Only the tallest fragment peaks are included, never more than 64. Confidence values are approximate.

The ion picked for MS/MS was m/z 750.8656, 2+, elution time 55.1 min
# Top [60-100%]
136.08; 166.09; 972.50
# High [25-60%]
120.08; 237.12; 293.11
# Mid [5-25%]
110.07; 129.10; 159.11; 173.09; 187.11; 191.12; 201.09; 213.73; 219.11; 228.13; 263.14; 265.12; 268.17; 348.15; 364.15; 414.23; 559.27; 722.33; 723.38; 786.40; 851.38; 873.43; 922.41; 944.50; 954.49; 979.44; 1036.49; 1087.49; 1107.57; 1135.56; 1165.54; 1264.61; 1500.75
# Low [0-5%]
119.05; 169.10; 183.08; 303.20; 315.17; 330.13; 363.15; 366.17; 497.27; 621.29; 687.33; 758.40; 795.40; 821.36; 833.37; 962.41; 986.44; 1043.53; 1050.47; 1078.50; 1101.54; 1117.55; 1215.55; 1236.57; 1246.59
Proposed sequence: VSVQTKDDVYEAF
P(correct): 99%
Elemental formula: C67H101N15O24; Error: +1.5 ppm; Bonds covered: 10 of 12; From protein: WW domain-binding protein 11 (WBP11, Q9Y2W2); Position in protein: 621-633; Neutral mass: 1499.717 Da
Assignments: {"136.08": "imm. Y", "166.09": "y(1)", "972.50": "b(9)", "237.12": "y(2)", "120.08": "imm. F", "293.11": "YE internal", "1135.56": "b(10)", "268.17": "b(3)-H2O", "873.43": "b(8)", "187.11": "b(2)", "364.15": "YEA internal", "1264.61": "b(11)", "159.11": "a(2)", "263.14": "VY internal", "265.12": "YE-CO internal", "228.13": "VQ internal", "944.50": "a(9)", "414.23": "b(4)", "954.49": "b(9)-H2O", "201.09": "EA internal", "1087.49": "y(9)", "1107.57": "a(10)", "219.11": "y(2)-H2O", "348.15": "y(3)-H2O", "173.09": "EA-CO internal", "315.17": "SVQ internal", "497.27": "b(5)-H2O", "758.40": "b(7)", "1117.55": "b(10)-H2O", "1246.59": "b(11)-H2O", "183.08": "EA-H2O internal", "330.13": "DDV internal", "1215.55": "y(10)", "366.17": "y(3)", "986.44": "y(8)", "169.10": "b(2)-H2O"}

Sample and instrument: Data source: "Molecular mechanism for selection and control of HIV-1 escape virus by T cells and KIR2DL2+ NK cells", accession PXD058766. Organisms in this study: Homo sapiens and Human immunodeficiency virus 1. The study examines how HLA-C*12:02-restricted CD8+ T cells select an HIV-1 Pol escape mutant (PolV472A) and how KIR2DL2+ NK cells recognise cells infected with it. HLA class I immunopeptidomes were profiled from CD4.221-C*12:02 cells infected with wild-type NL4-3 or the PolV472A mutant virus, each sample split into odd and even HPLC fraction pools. Experimental condition: strain: CD4.221-C*12:02; material: B lymphoblastoid cells; treatment: HIV-1 NL4-3 PolV472A infection; genotype: virus Pol V472A mutant; time: 3 days post infection; extract: HLA class I peptides (W6/32 immunoprecipitation); fraction: odd fraction pool. Which protease was used? None; the peptides were measured undigested. Acquisition was done on Q Exactive HF.